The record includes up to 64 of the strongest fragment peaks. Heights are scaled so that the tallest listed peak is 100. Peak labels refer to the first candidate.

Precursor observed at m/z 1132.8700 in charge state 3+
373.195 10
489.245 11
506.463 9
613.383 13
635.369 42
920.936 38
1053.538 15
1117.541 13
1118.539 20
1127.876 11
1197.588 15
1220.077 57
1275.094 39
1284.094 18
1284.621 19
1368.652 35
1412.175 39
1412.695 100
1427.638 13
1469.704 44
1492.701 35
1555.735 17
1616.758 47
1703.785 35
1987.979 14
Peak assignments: {"y9": 1053.538, "y11 +GS": 1197.588, "y14 +GGT": 1412.695, "y15 +G": 1469.704, "y16 +F": 1616.758, "y17 +S": 1703.785, "y18^2 +H": 920.936, "y21^2 +FVF": 1117.541, "y26^2": 1368.652, "y27^2 +S": 1412.175, "y24-17^2": 1275.094}
Matches:
* LADNC[Carbamidomethyl]SGLQGFFVFHSFGGGTGSGFTSLLMER (90%)
Elemental formula: C151H222N40O46S2
Theoretical neutral mass: 3395.5703 Da
Precursor error: +5.2 ppm
Bond coverage: 10 of 31
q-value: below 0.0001
Observed mass: 3395.588 Da
Order not shown by the fragments: L1-C5, G7-F11, F12-F14, G19-T21, G22-S23, G24-R32

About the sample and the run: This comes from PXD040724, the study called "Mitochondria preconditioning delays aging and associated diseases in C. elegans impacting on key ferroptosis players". The sample material stems from Caenorhabditis elegans. Experimental condition: material: whole worms; extract: tryptic digest of worm lysate. Digestion protease: trypsin. Acquisition instrument: Q Exactive.